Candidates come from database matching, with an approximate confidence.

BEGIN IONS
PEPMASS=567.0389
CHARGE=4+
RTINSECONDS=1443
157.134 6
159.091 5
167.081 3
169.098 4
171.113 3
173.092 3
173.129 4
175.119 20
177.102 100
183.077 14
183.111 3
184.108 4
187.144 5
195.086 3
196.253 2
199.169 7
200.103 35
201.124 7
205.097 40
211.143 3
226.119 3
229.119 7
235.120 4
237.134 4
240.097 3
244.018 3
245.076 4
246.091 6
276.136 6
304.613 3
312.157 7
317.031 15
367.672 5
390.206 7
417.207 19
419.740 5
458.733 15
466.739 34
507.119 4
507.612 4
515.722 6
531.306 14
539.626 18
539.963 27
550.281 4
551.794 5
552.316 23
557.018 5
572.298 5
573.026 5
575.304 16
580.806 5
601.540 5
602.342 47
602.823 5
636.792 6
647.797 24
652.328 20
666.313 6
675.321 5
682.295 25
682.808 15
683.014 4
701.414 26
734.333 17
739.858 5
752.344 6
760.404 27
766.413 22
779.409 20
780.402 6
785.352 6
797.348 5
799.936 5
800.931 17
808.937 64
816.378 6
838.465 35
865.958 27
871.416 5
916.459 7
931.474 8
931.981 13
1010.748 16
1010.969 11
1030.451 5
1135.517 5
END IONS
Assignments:
y1	175.119
y4	531.306
y5	602.342
y6	701.414
y7	838.465
y7²⁺	419.740
y13²⁺	760.404
y14²⁺	808.937
y14³⁺	539.626
y15²⁺	865.958
y16²⁺	931.474
b2	205.097
b3	276.136
y14-H2O²⁺	799.936
a2	177.102
internal VA	171.113
internal AQ	200.103
internal PI	211.143
internal HV	237.134
internal MN	246.091
imm. W	159.091
y14³⁺ iso1	539.963
y16²⁺ iso1	931.981
Best hit: GFAQMNPPIREADHVAGIWR (confidence 99%)
Modified residues: none
Theoretical neutral mass: 2264.1273 Da
Precursor error: -0.4 ppm
Bond coverage: 11 of 19
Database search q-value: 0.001
Measured neutral mass: 2264.126 Da

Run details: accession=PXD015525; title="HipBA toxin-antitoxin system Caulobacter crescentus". The sample analysed here came from Caulobacter vibrioides NA1000. Sample conditions: strain: NA1000; material: cells; genotype: wild type; time: exponential phase; medium: PYE; extract: SCX fraction, IMAC phosphopeptide enrichment. Proteolytic enzyme: trypsin. Measured on Q Exactive (HCD).